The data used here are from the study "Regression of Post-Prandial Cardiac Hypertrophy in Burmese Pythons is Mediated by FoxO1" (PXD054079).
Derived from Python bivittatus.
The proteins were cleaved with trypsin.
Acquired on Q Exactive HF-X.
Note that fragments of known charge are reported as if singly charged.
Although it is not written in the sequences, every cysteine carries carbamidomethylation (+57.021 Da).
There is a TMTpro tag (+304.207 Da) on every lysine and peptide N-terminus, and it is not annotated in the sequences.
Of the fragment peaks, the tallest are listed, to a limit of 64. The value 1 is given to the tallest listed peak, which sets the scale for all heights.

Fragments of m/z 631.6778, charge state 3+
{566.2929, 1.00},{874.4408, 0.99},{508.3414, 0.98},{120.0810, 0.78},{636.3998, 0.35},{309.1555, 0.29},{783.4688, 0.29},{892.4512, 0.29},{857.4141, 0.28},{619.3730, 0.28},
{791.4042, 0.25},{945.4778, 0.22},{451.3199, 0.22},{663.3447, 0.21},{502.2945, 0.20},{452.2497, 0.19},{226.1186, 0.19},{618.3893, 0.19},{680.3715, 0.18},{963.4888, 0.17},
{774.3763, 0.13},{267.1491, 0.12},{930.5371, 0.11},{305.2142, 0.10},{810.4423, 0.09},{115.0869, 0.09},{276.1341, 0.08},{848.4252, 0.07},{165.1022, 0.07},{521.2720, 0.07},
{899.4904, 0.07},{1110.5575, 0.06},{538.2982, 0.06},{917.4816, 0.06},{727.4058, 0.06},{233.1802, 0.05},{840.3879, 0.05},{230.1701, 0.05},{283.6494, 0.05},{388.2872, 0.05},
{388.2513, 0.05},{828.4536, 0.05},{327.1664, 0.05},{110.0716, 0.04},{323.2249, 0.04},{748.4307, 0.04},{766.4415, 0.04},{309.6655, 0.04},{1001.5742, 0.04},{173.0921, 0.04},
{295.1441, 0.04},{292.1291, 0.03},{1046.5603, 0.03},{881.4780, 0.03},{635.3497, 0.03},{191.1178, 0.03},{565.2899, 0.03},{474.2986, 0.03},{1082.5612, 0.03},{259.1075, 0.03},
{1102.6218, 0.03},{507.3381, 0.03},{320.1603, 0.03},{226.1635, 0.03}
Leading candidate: M[Oxidation]NPQTAFFQGK
Confidence: 99%
Chemical formula: C73[13C]14H135N17[15N]4O23S | Error: +0.2 ppm | Intensity explained: 84% | Bond coverage: 10 of 10 | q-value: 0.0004 | Observed mass: 1892.012 Da
Labelled peaks:
  120.0810 Imm-F
  173.0921 TA internal
  226.1186 PQ internal
  226.1635 y1++
  267.1491 FF-CO internal
  276.1341 FQ internal
  295.1441 FF internal
  305.2142 tag ion
  309.1555 PQT-H2O internal
  320.1603 TAF internal
  327.1664 PQT internal
  451.3199 y1+
  452.2497 b1+
  502.2945 b2-CH4SO+
  508.3414 y2+
  538.2982 a2+
  566.2929 b2+
  618.3893 y3-H2O+
  619.3730 y3-NH3+
  635.3497 a3+
  636.3998 y3+
  663.3447 b3+
  727.4058 b4-CH4SO+
  766.4415 y4-NH3+
  774.3763 b4-NH3+
  783.4688 y4+
  791.4042 b4+
  828.4536 b5-CH4SO+
  874.4408 b5-H2O+
  892.4512 b5+
  899.4904 b6-CH4SO+
  930.5371 y5+
  945.4778 b6-H2O+
  963.4888 b6+
  1001.5742 y6+
  1046.5603 b7-CH4SO+
  1082.5612 a7+
  1102.6218 y7+
  1110.5575 b7+